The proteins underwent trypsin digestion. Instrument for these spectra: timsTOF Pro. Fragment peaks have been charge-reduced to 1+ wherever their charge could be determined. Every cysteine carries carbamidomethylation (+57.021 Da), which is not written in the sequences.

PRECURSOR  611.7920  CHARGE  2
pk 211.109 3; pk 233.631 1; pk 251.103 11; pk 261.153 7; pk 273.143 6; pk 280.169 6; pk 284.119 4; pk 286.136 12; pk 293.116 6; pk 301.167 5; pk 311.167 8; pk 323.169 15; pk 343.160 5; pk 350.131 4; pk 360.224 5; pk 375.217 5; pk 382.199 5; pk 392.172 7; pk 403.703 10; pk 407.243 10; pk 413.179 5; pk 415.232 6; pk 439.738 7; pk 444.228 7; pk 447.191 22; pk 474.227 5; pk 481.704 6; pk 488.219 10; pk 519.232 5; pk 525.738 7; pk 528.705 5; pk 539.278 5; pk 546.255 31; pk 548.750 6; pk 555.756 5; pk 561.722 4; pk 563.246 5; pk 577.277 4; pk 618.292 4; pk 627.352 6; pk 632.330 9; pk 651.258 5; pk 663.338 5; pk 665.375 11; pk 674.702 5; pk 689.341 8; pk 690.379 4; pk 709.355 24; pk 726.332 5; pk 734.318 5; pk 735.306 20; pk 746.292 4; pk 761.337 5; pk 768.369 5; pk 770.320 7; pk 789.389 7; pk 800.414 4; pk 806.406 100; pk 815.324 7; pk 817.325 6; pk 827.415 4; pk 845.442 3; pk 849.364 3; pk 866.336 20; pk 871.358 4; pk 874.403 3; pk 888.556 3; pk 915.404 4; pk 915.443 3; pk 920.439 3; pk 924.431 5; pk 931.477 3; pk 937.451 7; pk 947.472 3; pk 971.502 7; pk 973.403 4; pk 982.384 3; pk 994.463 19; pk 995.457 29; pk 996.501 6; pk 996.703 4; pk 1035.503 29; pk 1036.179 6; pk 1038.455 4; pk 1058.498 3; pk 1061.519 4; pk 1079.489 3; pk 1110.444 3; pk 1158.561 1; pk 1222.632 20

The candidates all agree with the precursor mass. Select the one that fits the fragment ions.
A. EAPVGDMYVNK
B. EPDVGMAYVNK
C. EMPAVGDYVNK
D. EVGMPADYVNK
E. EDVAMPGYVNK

D. Matches (b and y ions) = 2 for A, 3 for B, 2 for C, 8 for D and 2 for E.

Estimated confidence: high
Identified fragments:
y2 +NK 261.153
y3 +V 360.224
y6 +ADY 709.355
y7 +P 806.406
y7++ 403.703
y8 +M 937.451
y9 +G 994.463
b3 +EVG 286.136
y7-NH3 789.389
b2-H2O 211.109
ADY internal 350.131
PADYV internal 546.255